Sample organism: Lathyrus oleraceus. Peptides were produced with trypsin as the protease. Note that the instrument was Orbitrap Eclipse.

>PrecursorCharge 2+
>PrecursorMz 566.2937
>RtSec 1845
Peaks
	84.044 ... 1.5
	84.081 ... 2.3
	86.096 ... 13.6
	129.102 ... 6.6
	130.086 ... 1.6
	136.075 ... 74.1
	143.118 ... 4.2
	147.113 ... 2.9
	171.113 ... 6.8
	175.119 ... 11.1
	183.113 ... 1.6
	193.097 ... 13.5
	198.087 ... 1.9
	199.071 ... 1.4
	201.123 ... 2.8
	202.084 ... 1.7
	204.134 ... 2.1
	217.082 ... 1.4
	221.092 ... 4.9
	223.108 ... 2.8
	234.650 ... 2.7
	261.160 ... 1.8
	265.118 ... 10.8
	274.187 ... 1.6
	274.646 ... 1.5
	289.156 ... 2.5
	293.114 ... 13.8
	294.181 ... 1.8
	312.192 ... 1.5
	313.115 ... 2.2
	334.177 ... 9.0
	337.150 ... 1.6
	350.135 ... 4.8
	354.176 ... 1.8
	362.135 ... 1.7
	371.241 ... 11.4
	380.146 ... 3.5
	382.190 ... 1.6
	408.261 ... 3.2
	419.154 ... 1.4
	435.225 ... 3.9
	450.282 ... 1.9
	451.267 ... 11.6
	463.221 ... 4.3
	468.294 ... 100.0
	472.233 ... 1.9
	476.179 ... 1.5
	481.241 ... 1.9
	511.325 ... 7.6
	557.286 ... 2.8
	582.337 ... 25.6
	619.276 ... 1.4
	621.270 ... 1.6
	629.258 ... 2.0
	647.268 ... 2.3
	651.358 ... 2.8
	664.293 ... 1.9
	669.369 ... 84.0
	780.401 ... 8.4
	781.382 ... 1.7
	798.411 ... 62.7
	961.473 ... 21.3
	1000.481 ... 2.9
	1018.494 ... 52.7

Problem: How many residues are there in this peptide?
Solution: Its length is 10 residues.

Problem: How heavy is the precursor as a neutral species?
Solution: 1130.573 Da, from (m/z − 1.00728) × 2.

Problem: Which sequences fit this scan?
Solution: LGYESNPPVR [very strong, 99%]

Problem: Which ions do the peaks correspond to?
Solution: immonium E-H2O (84.044) | immonium L/I (86.096) | immonium Y (136.075) | a_2 (143.118) | b_2 (171.113) | y_1 (175.119) | internal GY-CO (193.097) | internal ES-H2O (199.071) | internal SN (202.084) | internal ES (217.082) | internal GY (221.092) | internal YE-CO (265.118) | y_2 (274.187) | internal YE (293.114) | internal PPV (294.181) | b_3 (334.177) | internal GYE (350.135) | internal YES-H2O (362.135) | y_3 (371.241) | internal YES (380.146) | a_4 (435.225) | y_4-H2O (450.282) | y_4-NH3 (451.267) | b_4 (463.221) | y_4 (468.294) | y_8-H2O^2 (472.233) | y_8^2 (481.241) | p-H2O^2 (557.286) | y_5 (582.337) | b_6-NH3 (647.268) | y_6-H2O (651.358) | b_6 (664.293) | y_6 (669.369) | y_7-H2O (780.401) | y_7-NH3 (781.382) | y_7 (798.411) | y_8 (961.473) | y_9-H2O (1000.481) | y_9 (1018.494)